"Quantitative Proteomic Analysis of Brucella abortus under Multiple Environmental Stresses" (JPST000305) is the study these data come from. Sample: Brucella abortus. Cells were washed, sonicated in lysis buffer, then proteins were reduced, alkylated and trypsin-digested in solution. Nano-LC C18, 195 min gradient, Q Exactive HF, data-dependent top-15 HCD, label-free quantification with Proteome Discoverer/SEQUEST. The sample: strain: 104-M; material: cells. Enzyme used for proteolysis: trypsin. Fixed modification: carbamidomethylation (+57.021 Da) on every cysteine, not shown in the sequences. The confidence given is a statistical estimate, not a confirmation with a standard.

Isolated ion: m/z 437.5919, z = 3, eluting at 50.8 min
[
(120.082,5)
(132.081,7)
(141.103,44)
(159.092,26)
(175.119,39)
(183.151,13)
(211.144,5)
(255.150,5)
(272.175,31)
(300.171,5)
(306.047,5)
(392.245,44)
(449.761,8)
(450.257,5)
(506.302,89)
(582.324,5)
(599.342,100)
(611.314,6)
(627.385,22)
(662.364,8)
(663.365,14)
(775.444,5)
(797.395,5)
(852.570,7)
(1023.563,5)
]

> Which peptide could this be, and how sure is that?
IWLDRPEIIR
Certainty: firm

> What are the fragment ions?
159.09 (imm W) | 175.12 (y(1)) | 272.18 (a(2)) | 300.17 (b(2)) | 392.25 (y(6)^2+) | 449.76 (y(7)^2+) | 506.30 (y(8)^2+) | 599.34 (y(9)^2+) | 627.39 (y(5)) | 1023.56 (b(8))

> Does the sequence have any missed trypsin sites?
No missed sites.

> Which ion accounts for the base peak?
You are looking at y(9)^2+ at m/z 599.342, which corresponds to the last 9 residues (WLDRPEIIR), charge 2+.

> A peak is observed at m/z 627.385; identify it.
m/z 627.385 corresponds to y(5), i.e. the last 5 residues (PEIIR), charge 1+.

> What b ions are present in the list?
b2 and b8.